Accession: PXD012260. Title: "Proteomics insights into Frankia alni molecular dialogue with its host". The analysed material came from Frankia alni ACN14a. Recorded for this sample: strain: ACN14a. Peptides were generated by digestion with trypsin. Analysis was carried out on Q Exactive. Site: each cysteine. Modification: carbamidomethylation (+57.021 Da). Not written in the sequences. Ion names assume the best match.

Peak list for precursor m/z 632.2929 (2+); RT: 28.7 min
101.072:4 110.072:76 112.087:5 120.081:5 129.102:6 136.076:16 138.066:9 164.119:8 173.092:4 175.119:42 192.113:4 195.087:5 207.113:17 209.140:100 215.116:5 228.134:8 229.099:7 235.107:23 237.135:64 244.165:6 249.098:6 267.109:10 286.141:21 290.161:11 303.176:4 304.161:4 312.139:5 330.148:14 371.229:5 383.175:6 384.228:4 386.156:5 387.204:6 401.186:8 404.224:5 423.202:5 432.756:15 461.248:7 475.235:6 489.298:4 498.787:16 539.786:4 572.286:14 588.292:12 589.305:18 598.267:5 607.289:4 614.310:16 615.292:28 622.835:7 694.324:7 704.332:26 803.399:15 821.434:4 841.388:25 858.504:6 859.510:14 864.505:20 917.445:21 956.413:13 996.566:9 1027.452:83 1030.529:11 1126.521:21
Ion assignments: 110.072 (immonium H) | 112.087 (immonium R-NH3) | 120.081 (immonium F) | 175.119 (y1) | 209.140 (a2) | 237.135 (b2) | 286.141 (int(VAD)) | 290.161 (b3-H2O) | 304.161 (y2) | 387.204 (y3-H2O) | 423.202 (b4) | 607.289 (y5) | 694.324 (y6) | 841.388 (y7) | 956.413 (y8) | 1027.452 (y9) | 1126.521 (y10)
Assignment: HVADFSAMTER
Estimated confidence: 99%
Share of listed intensity explained: 51% | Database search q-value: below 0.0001
Probably mixed in: YALNVDQGQTR [z=2] - 235.107 (b2) | 404.224 (y3) | 461.248 (y4) | 589.305 (y5) | 704.332 (y6) | 803.399 (y7) | 917.445 (y8) | 1030.529 (y9)